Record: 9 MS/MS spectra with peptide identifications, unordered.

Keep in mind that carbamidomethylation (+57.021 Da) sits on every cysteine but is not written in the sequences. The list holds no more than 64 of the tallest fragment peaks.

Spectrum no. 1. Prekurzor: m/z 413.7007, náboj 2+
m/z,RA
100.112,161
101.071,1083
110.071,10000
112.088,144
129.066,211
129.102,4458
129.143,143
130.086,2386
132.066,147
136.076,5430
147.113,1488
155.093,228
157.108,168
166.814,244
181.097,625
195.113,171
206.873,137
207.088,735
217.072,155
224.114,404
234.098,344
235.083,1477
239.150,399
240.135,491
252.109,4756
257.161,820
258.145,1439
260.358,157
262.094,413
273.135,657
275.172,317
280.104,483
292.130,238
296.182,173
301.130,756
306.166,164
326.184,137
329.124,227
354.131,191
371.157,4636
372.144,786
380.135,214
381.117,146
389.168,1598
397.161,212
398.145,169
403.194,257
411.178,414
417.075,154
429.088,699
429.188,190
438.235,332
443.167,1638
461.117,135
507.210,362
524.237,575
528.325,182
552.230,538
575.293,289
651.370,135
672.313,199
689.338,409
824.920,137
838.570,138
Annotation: imm(Q) at 101.071 | imm(H) at 110.071 | y1-H2O at 129.102 | y1-NH3 at 130.086 | imm(Y) at 136.076 | y1 at 147.113 | a2 at 224.114 | b2-H2O at 234.098 | b2-NH3 at 235.083 | b2 at 252.109 | y2-H2O at 257.161 | y2-NH3 at 258.145 | internal HY-CO at 273.135 | y2 at 275.172 | internal YQ at 292.130 | internal HY at 301.130 | b3-H2O at 371.157 | b3-NH3 at 372.144 | b3 at 389.168 | internal HYQ at 429.188 | y3 at 438.235 | a4 at 524.237 | b4 at 552.230 | y4 at 575.293 | y5-NH3 at 672.313 | y5 at 689.338
Rank 1: HNHYQK
Est. probability: 99%
Mass error: -1.6 ppm; Explained intensity: 80%; Protein match: Alpha-2-macroglobulin receptor-associated protein (LRPAP1, P30533); Protein positions: 291-296

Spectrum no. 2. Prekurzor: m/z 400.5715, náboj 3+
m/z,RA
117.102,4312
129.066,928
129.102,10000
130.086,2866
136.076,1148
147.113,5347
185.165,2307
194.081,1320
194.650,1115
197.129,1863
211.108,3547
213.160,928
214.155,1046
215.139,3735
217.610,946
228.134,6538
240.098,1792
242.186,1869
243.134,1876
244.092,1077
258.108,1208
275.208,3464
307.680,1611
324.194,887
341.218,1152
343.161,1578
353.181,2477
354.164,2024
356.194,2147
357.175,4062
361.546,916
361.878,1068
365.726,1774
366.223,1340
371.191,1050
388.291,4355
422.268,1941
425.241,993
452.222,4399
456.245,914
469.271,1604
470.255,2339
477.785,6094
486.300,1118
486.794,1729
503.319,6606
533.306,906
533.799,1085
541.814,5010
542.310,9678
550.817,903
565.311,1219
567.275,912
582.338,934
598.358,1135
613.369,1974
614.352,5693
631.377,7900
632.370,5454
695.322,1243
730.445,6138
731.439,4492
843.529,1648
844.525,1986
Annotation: y1-H2O at 129.102 | y1-NH3 at 130.086 | y1 at 147.113 | internal LV-CO at 185.165 | y3 2+ at 194.650 | b2-NH3 at 211.108 | internal LV at 213.160 | internal Q[Deamidated]L-CO at 215.139 | b2 at 228.134 | internal LK at 242.186 | internal Q[Deamidated]L at 243.134 | internal QD at 244.092 | internal QQ[Deamidated] at 258.108 | y2 at 275.208 | y5-NH3 2+ at 307.680 | internal LVQ at 341.218 | internal VQD at 343.161 | b3 at 357.175 | y6 2+ at 365.726 | internal QQ[Deamidated]L at 371.191 | y3 at 388.291 | y7 2+ at 422.268 | internal LVQD at 456.245 | y8-H2O 2+ at 477.785 | y8 2+ at 486.794 | y4 at 503.319 | y9-H2O 2+ at 541.814 | y9-NH3 2+ at 542.310 | y9 2+ at 550.817 | y5-H2O at 613.369 | y5-NH3 at 614.352 | y5 at 631.377 | y6 at 730.445 | y7 at 843.529
Rank 1: VQQ[Deamidated]LVQDLKK
Est. probability: 99%
Mass error: +0.4 ppm; Explained intensity: 69%; Protein match: C-type lectin domain family 10 member A (CLEC10A, Q8IUN9); Protein positions: 153-162

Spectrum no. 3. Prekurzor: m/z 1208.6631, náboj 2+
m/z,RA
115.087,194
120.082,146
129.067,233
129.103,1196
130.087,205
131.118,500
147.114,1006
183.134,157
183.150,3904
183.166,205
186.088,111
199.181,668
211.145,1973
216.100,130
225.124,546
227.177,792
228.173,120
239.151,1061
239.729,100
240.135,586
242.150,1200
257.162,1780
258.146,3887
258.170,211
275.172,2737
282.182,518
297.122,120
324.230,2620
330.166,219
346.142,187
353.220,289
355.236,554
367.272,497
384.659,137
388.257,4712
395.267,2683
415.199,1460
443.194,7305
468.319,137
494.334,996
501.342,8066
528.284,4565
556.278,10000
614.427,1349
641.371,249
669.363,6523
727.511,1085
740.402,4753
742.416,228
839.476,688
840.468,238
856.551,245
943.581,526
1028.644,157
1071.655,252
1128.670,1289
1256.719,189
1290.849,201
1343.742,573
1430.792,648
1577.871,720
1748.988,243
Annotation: imm(F) at 120.082 | y1-H2O at 129.103 | y1-NH3 at 130.087 | y1 at 147.114 | internal PL-CO at 183.150 | internal QG at 186.088 | internal LL-CO at 199.181 | internal PL at 211.145 | internal SQ at 216.100 | internal LL at 227.177 | internal LQ at 242.150 | y2-H2O at 257.162 | y2-NH3 at 258.146 | y2 at 275.172 | internal APL at 282.182 | internal PLL at 324.230 | internal SEL at 330.166 | b3 at 346.142 | internal LLQ at 355.236 | y3 at 388.257 | internal APLL at 395.267 | a4 at 415.199 | b4 at 443.194 | internal ILLQ at 468.319 | internal PLLAV at 494.334 | y4 at 501.342 | a5 at 528.284 | b5 at 556.278 | y5 at 614.427 | a6 at 641.371 | b6 at 669.363 | y6 at 727.511 | b7 at 740.402 | b8 at 839.476 | y7 at 856.551 | y8 at 943.581 | y9 at 1071.655 | y10 at 1128.670 | y11 at 1256.719 | y13 at 1430.792 | y14 at 1577.871
Rank 1: [Gln->pyro-Glu]-QYAPLLAVFSSQGQSELILLQK
Est. probability: 99%
Mass error: +2.8 ppm; Explained intensity: 93%; Protein match: eIF5-mimic protein 1 (BZW2, Q9Y6E2); Protein positions: 324-345

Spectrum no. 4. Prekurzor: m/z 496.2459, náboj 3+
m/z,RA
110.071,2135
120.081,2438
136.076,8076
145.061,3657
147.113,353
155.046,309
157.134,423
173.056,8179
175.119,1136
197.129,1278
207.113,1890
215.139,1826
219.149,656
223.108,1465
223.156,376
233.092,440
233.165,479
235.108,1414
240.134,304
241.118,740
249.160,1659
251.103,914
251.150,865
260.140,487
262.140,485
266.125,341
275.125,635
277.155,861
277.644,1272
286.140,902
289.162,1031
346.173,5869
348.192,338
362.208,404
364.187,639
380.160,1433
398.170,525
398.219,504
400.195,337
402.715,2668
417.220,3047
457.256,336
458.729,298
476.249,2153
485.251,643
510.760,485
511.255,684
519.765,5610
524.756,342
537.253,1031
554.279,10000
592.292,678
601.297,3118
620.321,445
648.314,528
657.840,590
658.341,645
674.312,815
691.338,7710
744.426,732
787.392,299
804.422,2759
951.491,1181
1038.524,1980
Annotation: imm(H) at 110.071 | imm(F) at 120.081 | imm(Y) at 136.076 | a1 at 145.061 | b1 at 173.056 | y1 at 175.119 | internal SF-CO at 207.113 | internal YS-CO at 223.108 | internal LH-CO at 223.156 | internal YS-H2O at 233.092 | internal SF at 235.108 | internal LY-CO at 249.160 | internal YS at 251.103 | internal LH at 251.150 | internal HQ at 266.125 | internal HH at 275.125 | internal LY at 277.155 | y4 2+ at 277.644 | b2 at 286.140 | y2 at 289.162 | y5 2+ at 346.173 | internal SFL at 348.192 | internal LYS at 364.187 | internal YSF-H2O at 380.160 | internal YSF at 398.170 | internal FLH at 398.219 | y3-NH3 at 400.195 | y6 2+ at 402.715 | y3 at 417.220 | y7 2+ at 476.249 | internal SFLH at 485.251 | y8-H2O 2+ at 510.760 | y8-NH3 2+ at 511.255 | y8 2+ at 519.765 | y4-NH3 at 537.253 | y4 at 554.279 | y9-H2O 2+ at 592.292 | y9 2+ at 601.297 | y10 2+ at 657.840 | y10 2+ iso1 at 658.341 | y5-NH3 at 674.312 | y5 at 691.338 | y6-NH3 at 787.392 | y6 at 804.422 | y7 at 951.491 | y8 at 1038.524
Rank 1: [Carbamyl]-ELYSFLHHQNR
Est. probability: 99%
Mass error: +3.1 ppm; Explained intensity: 90%; Protein match: Uridylate-specific endoribonuclease (ENDOU, P21128); Protein positions: 242-252

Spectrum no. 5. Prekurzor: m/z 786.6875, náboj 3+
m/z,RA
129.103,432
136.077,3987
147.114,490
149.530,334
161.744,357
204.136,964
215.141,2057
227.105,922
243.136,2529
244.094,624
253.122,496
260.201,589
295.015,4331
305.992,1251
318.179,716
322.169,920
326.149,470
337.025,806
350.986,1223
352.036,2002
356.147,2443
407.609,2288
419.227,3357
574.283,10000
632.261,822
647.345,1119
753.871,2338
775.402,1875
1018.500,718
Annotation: y1-H2O at 129.103 | imm(Y) at 136.077 | y1 at 147.114 | y2 at 204.136 | a2 at 215.141 | b2 at 243.136 | y3 at 318.179 | internal PEE at 356.147 | y4 at 419.227 | internal PEEFE at 632.261 | y6 at 647.345 | y7 at 775.402 | y9 at 1018.500
Rank 1: ELYPEEFETDSDQQDITNGK
Est. probability: 90%
Mass error: +9.5 ppm; Explained intensity: 43%; Protein match: Uncharacterized protein NKAPD1 (NKAPD1, Q6ZUT1); Protein positions: 115-134

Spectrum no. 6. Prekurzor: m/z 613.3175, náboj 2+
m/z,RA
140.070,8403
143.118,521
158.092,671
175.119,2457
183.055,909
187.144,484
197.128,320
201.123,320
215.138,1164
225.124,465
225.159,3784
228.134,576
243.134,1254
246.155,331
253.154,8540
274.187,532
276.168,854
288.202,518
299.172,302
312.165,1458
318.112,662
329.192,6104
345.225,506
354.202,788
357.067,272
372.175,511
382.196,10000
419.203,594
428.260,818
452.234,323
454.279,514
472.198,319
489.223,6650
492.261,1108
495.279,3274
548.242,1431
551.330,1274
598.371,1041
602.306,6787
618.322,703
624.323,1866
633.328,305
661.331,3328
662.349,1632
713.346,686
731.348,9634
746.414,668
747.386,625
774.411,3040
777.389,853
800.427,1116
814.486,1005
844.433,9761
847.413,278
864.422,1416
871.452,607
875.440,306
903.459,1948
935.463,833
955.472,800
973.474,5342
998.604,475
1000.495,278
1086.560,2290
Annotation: b1 at 140.070 | y1-NH3 at 158.092 | y1 at 175.119 | internal LE-CO at 215.138 | internal LE-H2O at 225.124 | a2 at 225.159 | internal LE at 243.134 | b2 at 253.154 | y3-NH3 at 312.165 | y3 at 329.192 | a3 at 354.202 | internal ELE at 372.175 | b3 at 382.196 | y4-NH3 at 472.198 | y4 at 489.223 | b4 at 495.279 | y5 at 602.306 | b5 at 624.323 | y6 at 731.348 | y7 at 844.433 | y8-H2O at 955.472 | y8 at 973.474 | y9 at 1086.560
Rank 1: [Acetyl]-PLELELCPGR
Est. probability: 99%
Mass error: +2.6 ppm; Explained intensity: 73%; Protein match: N-acetylneuraminate-9-phosphate synthase (NANS, Q9NR45); Protein positions: 2-11

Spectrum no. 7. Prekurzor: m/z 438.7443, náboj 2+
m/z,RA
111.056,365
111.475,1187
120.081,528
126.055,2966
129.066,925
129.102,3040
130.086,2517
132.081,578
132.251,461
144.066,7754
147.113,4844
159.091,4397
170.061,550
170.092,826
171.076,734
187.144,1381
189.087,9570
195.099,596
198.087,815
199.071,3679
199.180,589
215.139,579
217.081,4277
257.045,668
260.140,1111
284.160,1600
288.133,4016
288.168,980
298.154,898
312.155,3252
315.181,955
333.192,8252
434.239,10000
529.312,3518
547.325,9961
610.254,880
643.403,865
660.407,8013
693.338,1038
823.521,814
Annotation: y1-H2O at 129.102 | y1-NH3 at 130.086 | y1 at 147.113 | imm(W) at 159.091 | internal TL-CO at 187.144 | a2 at 189.087 | b2-H2O at 199.071 | internal TL at 215.139 | b2 at 217.081 | internal TW-CO at 260.140 | internal TW at 288.133 | b3-H2O at 312.155 | y2-H2O at 315.181 | y2 at 333.192 | y3 at 434.239 | y4-H2O at 529.312 | y4 at 547.325 | y5 at 660.407
Rank 1: N[Deamidated]TLLTWK
Est. probability: 99%
Mass error: -1.4 ppm; Explained intensity: 76%; Protein match: Tetratricopeptide repeat protein 23-like (TTC23L, Q6PF05); Protein positions: 141-147

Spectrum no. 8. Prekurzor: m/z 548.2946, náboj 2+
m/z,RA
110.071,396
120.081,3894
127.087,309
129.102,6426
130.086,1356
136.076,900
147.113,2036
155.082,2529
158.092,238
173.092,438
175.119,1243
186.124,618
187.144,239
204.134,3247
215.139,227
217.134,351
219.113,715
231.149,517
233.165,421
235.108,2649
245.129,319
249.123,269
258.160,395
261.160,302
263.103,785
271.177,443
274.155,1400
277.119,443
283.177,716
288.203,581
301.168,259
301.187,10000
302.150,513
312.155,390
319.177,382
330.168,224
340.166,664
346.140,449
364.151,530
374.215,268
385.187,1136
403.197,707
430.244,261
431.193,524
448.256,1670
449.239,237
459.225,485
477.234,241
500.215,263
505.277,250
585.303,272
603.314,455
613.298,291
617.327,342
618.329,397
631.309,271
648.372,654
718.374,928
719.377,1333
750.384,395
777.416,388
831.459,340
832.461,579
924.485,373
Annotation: imm(F) at 120.081 | internal PG-CO at 127.087 | y1-H2O at 129.102 | y1-NH3 at 130.086 | y1 at 147.113 | internal PG at 155.082 | y2-H2O at 186.124 | y2 at 204.134 | internal FP-CO at 217.134 | internal LF-CO at 233.165 | internal FP at 245.129 | internal FE-CO at 249.123 | internal LF at 261.160 | internal FE at 277.119 | y3-H2O at 283.177 | b2-H2O at 301.168 | y3 at 301.187 | b2-NH3 at 302.150 | internal ESL-H2O at 312.155 | b2 at 319.177 | internal ESL at 330.168 | internal FES-H2O at 346.140 | internal FES at 364.151 | y4-H2O at 430.244 | b3-NH3 at 431.193 | y4 at 448.256 | internal FESL at 477.234 | b5-NH3 at 631.309 | y6 at 648.372 | y7 at 777.416 | y8 at 924.485
Rank 1: [Carbamyl]-KFESLFPGK
Est. probability: 99%
Mass error: -1.3 ppm; Explained intensity: 66%; Protein match: Protein flightless-1 homolog (FLII, Q13045); Protein positions: 1007-1015

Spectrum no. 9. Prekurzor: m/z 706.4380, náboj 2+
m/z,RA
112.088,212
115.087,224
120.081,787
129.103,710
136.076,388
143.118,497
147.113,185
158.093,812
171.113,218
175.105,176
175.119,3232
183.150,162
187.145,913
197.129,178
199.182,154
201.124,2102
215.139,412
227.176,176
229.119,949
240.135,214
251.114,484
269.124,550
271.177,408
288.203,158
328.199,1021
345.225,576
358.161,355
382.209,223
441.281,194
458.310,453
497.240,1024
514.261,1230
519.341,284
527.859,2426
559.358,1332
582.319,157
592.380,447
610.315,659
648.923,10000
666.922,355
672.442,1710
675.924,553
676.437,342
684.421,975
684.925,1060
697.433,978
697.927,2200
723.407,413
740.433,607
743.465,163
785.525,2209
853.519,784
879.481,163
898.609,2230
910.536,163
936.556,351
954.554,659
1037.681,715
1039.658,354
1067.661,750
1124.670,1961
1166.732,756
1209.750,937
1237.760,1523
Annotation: imm(R-NH3) at 112.088 | internal LG-CO at 143.118 | y1-NH3 at 158.093 | internal LG at 171.113 | y1 at 175.119 | internal LT-CO at 187.145 | internal LT-H2O at 197.129 | internal IL-CO at 199.182 | a2 at 201.124 | internal LT at 215.139 | internal IL at 227.176 | b2 at 229.119 | y2-NH3 at 271.177 | y2 at 288.203 | y3-NH3 at 328.199 | y3 at 345.225 | b3 at 358.161 | y4-NH3 at 441.281 | y4 at 458.310 | b4-NH3 at 497.240 | b4 at 514.261 | y9-NH3 2+ at 519.341 | y9 2+ at 527.859 | y5 at 559.358 | y10 2+ at 592.380 | b5-NH3 at 610.315 | y11 2+ at 648.923 | y6 at 672.442 | p-H2O 2+ at 697.433 | p-NH3 2+ at 697.927 | b6-NH3 at 723.407 | b6 at 740.433 | y7 at 785.525 | b7 at 853.519 | y8 at 898.609 | b8-H2O at 936.556 | b8 at 954.554 | y9-NH3 at 1037.681 | b10 at 1124.670 | y10-NH3 at 1166.732 | b11 at 1237.760
Rank 1: DLERILLTLGIR
Est. probability: 99%
Mass error: +4.0 ppm; Explained intensity: 83%; Protein match: Cell cycle and apoptosis regulator protein 2 (CCAR2, Q8N163); Protein positions: 724-735

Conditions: Sample species: Homo sapiens. Protease for the digest: trypsin. Fragmentation used: HCD.